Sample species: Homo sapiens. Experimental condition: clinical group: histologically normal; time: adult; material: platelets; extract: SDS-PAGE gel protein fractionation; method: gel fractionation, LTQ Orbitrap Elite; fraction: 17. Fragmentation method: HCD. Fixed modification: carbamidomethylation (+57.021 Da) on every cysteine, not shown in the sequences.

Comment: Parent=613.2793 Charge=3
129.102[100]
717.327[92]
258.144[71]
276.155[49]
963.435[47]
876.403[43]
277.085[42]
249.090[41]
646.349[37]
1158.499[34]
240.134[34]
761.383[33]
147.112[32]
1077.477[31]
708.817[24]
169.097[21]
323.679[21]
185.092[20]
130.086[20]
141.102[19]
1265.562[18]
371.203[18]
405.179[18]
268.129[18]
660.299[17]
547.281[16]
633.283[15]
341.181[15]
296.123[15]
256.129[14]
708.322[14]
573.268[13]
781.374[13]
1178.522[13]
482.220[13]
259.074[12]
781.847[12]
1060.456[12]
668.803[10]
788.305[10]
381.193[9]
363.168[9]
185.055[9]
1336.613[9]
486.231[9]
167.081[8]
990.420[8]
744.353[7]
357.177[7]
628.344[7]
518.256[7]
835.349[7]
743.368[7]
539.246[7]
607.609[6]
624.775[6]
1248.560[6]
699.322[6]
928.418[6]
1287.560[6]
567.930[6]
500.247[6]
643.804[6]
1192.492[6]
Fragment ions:
147.112: y1
276.155: y2
547.281: y4
646.349: y5
323.679: y5++
761.383: y6
381.193: y6++
876.403: y7
963.435: y8
482.220: y8++
1077.477: y9
539.246: y9++
1178.522: y10
1265.562: y11
633.283: y11++
668.803: y12++
717.327: y13++
781.374: y14++
277.085: b2
405.179: b3
573.268: b5
660.299: b6
781.847: b14++
129.102: y1-H2O
130.086: y1-NH3
258.144: y2-H2O
628.344: y5-H2O
743.368: y6-H2O
744.353: y6-NH3
1060.456: y9-NH3
624.775: y11-NH3++
708.322: y13-H2O++
708.817: y13-NH3++
259.074: b2-H2O
341.181: b3-CH4SO
249.090: a2
607.609: parent-NH3+++
141.102: int(PA-CO)
169.097: int(PA)
256.129: int(PAS)
357.177: int(PAST)
371.203: int(DVR)
486.231: int(DDVR)
500.247: int(VRDE)
Call: M[+15.9949]EKPASTNSDDVRDEK, almost certain, 99%
Mods: oxidation on M1; Monoisotopic mass: 1836.8160 Da; Precursor mass error: +0.1 ppm; Matched intensity: 82%; Source protein: Glucose-6-phosphate 1-dehydrogenase (G6PD, P11413); Protein positions: 273-288; Order taken from the database: M1-E2, R13-D14